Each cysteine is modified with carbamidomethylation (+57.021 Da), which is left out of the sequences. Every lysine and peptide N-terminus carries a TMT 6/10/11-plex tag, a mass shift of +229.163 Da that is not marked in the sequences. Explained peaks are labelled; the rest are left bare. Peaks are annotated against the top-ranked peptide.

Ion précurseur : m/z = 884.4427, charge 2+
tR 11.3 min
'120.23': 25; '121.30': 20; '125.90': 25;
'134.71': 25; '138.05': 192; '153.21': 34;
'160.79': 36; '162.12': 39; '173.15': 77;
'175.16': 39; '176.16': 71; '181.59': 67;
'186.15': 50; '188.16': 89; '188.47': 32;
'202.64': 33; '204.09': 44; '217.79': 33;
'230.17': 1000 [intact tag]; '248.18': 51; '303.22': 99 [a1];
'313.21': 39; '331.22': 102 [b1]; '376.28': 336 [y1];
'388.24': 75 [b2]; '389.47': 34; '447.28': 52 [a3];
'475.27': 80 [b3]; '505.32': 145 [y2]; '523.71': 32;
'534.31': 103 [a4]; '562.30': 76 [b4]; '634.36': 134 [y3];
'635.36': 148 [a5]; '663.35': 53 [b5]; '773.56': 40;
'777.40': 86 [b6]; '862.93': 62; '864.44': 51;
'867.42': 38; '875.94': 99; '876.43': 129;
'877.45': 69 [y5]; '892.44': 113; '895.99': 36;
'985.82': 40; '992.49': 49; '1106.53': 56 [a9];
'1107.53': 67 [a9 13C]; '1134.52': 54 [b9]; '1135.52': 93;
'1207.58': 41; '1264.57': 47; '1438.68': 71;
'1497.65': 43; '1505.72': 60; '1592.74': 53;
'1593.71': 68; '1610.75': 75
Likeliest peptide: TGSSTNNNEEEK (prob. 99%)
Calculated monoisotopic mass: 1766.8688 Da; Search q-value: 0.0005; Protein match: Gamma-aminobutyric acid type B receptor subunit 1 (Gabbr1, Q9Z0U4); Residues the ladder does not order: N8-E9

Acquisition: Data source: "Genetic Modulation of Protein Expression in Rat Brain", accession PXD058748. The sample was sourced from Rattus norvegicus. Digestion of the proteins employed trypsin. Fragmentation was carried out by HCD, with Orbitrap Fusion as the instrument.